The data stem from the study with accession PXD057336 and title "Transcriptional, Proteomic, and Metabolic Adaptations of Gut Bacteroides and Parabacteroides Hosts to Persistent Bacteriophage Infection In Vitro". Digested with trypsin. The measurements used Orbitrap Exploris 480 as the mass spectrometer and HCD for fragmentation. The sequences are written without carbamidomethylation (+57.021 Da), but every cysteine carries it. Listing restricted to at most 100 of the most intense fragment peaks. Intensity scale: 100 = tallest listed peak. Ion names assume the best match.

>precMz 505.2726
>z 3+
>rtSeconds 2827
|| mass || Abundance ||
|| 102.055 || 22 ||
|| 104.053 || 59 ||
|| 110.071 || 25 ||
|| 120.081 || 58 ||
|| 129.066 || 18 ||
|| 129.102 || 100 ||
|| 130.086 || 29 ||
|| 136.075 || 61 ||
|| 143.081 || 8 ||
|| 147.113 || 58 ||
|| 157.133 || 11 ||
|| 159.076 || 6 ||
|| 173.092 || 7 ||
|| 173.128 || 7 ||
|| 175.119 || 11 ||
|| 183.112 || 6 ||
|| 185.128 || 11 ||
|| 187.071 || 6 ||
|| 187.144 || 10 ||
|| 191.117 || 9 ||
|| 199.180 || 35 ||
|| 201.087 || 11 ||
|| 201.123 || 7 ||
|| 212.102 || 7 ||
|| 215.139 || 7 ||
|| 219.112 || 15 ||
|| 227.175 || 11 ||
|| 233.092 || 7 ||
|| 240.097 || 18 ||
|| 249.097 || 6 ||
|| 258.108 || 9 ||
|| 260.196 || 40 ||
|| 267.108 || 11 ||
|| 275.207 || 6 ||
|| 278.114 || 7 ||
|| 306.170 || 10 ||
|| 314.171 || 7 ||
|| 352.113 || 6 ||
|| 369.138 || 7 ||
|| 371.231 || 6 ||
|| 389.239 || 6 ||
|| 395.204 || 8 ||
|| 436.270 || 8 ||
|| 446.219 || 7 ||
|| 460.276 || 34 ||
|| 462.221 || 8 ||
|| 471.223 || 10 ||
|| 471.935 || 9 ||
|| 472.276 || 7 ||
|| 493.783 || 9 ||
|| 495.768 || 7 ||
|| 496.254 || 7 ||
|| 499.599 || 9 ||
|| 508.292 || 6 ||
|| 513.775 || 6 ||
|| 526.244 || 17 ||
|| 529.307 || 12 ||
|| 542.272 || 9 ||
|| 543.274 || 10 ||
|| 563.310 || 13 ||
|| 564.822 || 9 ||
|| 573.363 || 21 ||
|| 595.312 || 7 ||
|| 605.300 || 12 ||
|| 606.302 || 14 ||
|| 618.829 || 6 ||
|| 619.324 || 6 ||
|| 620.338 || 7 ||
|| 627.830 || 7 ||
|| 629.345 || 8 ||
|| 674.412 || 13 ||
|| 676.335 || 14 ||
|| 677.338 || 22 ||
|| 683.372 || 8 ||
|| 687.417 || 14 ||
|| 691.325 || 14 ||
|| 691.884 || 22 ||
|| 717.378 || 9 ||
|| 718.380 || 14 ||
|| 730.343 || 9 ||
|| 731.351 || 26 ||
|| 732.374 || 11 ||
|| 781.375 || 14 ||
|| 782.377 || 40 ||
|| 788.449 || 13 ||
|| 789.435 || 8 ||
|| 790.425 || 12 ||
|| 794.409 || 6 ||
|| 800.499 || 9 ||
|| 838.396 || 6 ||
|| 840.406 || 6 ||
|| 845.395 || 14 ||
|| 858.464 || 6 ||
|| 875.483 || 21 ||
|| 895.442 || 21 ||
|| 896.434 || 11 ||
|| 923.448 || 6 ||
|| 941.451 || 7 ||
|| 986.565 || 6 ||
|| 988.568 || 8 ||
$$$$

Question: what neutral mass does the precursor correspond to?
1512.796 Da, which is the difference m/z − 1.00728 multiplied by 3.

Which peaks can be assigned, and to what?
102.055 [immonium E], 104.053 [immonium M], 110.071 [immonium H], 129.102 [y1-H2O], 130.086 [y1-NH3], 147.113 [y1], 260.196 [y2], 314.171 [internal LAE], 371.231 [y3-H2O], 389.239 [y3], 395.204 [internal KEH], 460.276 [y4], 462.221 [b8-H2O 2+], 471.223 [b8 2+], 499.599 [prec-NH3 3+], 526.244 [b4], 563.310 [y10 2+], 573.363 [y5], 618.829 [y11-H2O 2+], 619.324 [y11-NH3 2+], 674.412 [y6], 683.372 [y12-NH3 2+], 691.884 [y12 2+], 788.449 [y7], 840.406 [b7], 858.464 [y8-NH3], 875.483 [y8], 923.448 [b8-H2O], 941.451 [b8], 988.568 [y9]

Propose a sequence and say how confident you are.
MKEHLSNTLAEIK
ID confidence: confident, 99%

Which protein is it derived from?
2-amino-3-ketobutyrate coenzyme A ligase (kbl, A0A6N2VYE3, Bacteroides intestinalis), residues 5 to 17.

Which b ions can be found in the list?
b4, b7 and b8.

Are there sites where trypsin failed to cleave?
Missed cleavage count: 1; located after K2.

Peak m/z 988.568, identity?
m/z 988.568: y9, the last 9 residues (LSNTLAEIK), charge 1+.